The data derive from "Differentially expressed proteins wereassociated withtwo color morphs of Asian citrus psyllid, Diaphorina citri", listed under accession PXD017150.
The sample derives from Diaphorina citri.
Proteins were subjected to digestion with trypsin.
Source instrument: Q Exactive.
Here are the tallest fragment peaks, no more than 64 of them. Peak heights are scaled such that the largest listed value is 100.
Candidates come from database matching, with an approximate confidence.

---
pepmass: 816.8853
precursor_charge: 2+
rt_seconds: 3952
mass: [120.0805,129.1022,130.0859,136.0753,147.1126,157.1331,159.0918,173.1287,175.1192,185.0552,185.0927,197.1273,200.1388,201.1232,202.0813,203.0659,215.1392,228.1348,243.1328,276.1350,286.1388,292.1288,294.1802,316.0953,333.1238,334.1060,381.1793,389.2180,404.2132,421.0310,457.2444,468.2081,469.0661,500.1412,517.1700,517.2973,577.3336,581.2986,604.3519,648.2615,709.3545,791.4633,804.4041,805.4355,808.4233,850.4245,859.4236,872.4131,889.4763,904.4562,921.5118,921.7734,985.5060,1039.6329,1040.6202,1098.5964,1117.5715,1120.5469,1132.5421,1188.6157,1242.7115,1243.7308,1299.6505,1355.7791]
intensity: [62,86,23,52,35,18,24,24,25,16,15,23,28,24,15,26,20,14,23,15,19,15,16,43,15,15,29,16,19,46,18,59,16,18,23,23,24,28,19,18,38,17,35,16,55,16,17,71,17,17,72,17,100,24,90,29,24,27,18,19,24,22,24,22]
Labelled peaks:
147.1126  y_1
381.1793  y_3
468.2081  y_4
581.2986  y_5
709.3545  y_6
872.4131  y_7
985.5060  y_8
1098.5964  y_9
1299.6505  y_11
203.0659  b_2
334.1060  b_3
648.2615  b_6
129.1022  y_1-H2O
130.0859  y_1-NH3
276.1350  y_2-H2O
404.2132  y_4-CH4SO
517.2973  y_5-CH4SO
808.4233  y_7-CH4SO
185.0552  b_2-H2O
316.0953  b_3-H2O
517.1700  b_5-H2O
333.1238  internal MSN
136.0753  imm. Y
Peptide matches:
* DSMSNILYQLSSM(+15.99)K | high
Modifications: oxidation on M13 | Elemental formula: C68H113N17O25S2 | Calculated monoisotopic mass: 1631.7535 Da | From protein: H(+)-transporting two-sector ATPase (LOC103507511, A0A1S3CY29) | Protein positions: 570-583 | Organism: Diaphorina citri | Measured neutral mass: 1631.756 Da